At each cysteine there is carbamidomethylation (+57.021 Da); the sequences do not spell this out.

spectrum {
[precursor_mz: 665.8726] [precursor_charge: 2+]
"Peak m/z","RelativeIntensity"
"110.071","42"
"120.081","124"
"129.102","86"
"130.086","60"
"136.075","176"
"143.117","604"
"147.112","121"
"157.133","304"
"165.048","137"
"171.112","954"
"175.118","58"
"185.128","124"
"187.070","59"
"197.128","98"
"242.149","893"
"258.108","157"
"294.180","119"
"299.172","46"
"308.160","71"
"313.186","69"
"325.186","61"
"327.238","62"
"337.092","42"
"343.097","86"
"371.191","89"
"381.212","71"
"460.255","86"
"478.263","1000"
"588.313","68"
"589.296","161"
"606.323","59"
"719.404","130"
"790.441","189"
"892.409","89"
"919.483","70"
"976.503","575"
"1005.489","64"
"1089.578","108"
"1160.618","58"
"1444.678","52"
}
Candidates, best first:
- AVALGEALQPSFK	confident
Calculated mass: 1329.7293 Da | Precursor mass error: +1.0 ppm | Bond coverage: 11 of 12 | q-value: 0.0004
Fragment ions:
y1: 147.112
y2: 294.180
y3: 381.212
y4: 478.263
y5: 606.323
y6: 719.404
y7: 790.441
y8: 919.483
y9: 976.503
y10: 1089.578
y11: 1160.618
b2: 171.112
b3: 242.149
y1-H2O: 129.102
y1-NH3: 130.086
y4-H2O: 460.255
y5-H2O: 588.313
y5-NH3: 589.296
a2: 143.117
AL-CO internal: 157.133
AL internal: 185.128
GE internal: 187.070
GEA internal: 258.108
ALQ internal: 313.186
ALGE internal: 371.191
imm F: 120.081

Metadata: The digestion used trypsin. Source instrument: Q Exactive. Multiply charged fragments may be listed at their singly charged m/z, since the data were charge-deconvoluted.